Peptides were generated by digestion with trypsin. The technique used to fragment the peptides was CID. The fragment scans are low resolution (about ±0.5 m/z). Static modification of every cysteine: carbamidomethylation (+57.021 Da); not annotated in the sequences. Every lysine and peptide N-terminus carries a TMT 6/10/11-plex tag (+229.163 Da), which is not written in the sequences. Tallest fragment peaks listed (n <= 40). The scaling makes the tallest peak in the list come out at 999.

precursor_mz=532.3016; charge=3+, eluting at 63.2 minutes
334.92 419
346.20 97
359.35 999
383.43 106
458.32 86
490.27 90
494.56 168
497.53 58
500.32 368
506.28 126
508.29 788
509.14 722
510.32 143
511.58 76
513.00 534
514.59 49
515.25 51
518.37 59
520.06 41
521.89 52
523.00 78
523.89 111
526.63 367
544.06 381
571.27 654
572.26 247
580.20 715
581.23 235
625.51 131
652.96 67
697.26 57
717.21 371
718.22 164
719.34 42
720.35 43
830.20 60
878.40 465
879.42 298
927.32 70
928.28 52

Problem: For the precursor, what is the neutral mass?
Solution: First m/z − 1.00728, then × 3: 1593.883 Da.

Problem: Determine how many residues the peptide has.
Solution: A total of 12 residues.

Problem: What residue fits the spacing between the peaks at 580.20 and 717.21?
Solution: Here the gap is 137.01, a match for histidine (H) with its residue mass of 137.06.

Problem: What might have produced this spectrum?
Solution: {"EVLPPIHAYGNR": "99%"}

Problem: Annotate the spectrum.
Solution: y3 at 346.20, y6++ at 359.35, b5++ at 383.43, b2 at 458.32, b7++ at 508.29, y9++ at 513.00, precursor-H2O+++ at 526.63, b8++ at 544.06, b3 at 571.27, b3 isotope at 572.26, y5 at 580.20, y5 isotope at 581.23, b9++ at 625.51, y6 at 717.21, y6 isotope at 718.22, y7 at 830.20, b6 at 878.40, b6 isotope at 879.42, y8 at 927.32, y8 isotope at 928.28

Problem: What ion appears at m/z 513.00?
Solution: What appears at m/z 513.00 is y9++, namely the last 9 residues (PPIHAYGNR), charge 2+.

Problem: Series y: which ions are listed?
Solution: y3, y5, y6, y7, y8 and y9.